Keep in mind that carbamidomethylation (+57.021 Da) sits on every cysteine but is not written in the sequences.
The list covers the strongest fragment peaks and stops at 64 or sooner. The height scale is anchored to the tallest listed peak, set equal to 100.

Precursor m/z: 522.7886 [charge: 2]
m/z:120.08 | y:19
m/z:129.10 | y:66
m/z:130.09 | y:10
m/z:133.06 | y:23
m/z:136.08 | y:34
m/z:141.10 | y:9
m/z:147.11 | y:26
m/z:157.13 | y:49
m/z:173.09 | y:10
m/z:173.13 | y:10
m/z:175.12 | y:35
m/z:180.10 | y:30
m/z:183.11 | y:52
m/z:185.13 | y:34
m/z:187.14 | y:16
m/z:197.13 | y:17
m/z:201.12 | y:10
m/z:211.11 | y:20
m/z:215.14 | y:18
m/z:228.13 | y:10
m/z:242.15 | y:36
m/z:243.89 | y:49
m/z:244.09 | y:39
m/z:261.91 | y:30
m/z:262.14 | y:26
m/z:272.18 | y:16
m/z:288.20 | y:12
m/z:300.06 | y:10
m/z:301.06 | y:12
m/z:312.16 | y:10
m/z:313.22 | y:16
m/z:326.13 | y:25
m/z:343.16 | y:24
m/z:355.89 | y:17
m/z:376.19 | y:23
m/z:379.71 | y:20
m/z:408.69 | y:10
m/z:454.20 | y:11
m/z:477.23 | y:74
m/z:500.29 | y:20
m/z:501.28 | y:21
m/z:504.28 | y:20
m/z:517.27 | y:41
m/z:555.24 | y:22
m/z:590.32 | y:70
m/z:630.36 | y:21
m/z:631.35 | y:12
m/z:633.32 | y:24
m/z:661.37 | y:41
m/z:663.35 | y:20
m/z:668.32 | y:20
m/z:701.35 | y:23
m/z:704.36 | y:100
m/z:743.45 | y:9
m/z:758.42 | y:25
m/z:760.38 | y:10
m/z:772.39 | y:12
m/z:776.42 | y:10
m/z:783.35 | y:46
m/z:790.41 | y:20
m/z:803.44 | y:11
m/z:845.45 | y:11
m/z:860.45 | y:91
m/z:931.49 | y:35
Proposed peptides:
- LAGVAESEIR (confidence 99%)
Mods: none | Monoisotopic mass: 1043.5611 Da | Precursor error: +1.5 ppm | Share of listed intensity explained: 26% | Cleavages seen: 8 of 9 | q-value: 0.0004 | Order not shown by the fragments: S7-E8
Peak annotations:
a2+ 157.13
y1+ 175.12
b2+ 185.13
internal AGV 228.13
b3+ 242.15
y2+ 288.20
y4+ 504.28
y5+ 633.32
y6+ 704.36
y8+ 860.45
y9+ 931.49

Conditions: The proteins were cleaved with trypsin. Measured on LTQ Orbitrap Elite (HCD).